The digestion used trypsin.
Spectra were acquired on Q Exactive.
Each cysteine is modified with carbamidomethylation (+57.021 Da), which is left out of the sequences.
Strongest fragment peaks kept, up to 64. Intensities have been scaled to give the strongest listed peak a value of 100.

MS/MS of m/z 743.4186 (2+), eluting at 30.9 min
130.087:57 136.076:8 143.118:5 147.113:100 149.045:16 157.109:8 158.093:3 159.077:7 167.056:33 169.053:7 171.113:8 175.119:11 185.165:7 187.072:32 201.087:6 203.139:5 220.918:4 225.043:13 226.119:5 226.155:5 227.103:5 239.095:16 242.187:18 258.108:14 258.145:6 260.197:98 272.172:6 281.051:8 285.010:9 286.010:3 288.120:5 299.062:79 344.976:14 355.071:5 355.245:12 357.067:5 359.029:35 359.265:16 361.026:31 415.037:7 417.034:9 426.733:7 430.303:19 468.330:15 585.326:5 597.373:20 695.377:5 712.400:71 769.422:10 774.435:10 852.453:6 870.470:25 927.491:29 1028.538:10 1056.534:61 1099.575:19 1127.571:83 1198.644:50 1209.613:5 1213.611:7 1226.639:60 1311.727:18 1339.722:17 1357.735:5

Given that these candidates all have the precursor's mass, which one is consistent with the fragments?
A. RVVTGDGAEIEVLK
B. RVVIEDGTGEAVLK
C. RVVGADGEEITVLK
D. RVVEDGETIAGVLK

Candidate B.

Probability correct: 0.99
Assignments: 147.11 = y(1) | 260.20 = y(2) | 1127.57 = b(11) | 712.40 = b(6) | 1056.53 = b(10) | 1226.64 = b(12) | 130.09 = y(1)-NH3 | 1198.64 = a(12) | 187.07 = GE internal | 927.49 = b(9) | 870.47 = b(8) | 597.37 = b(5) | 430.30 = y(4) | 1099.58 = a(11) | 1311.73 = y(13)-H2O | 242.19 = y(2)-H2O | 1339.72 = b(13) | 359.27 = y(3) | 468.33 = b(4) | 258.11 = GEA internal | 355.25 = b(3) | 1028.54 = a(10) | 774.44 = y(8) | 769.42 = b(7) | 171.11 = AV internal | 159.08 = GT internal | 426.73 = b(8)-H2O²⁺ | 852.45 = b(8)-H2O | 201.09 = EA internal | 1209.61 = b(12)-NH3 | 143.12 = AV-CO internal | 695.38 = b(6)-NH3 | 288.12 = TGE internal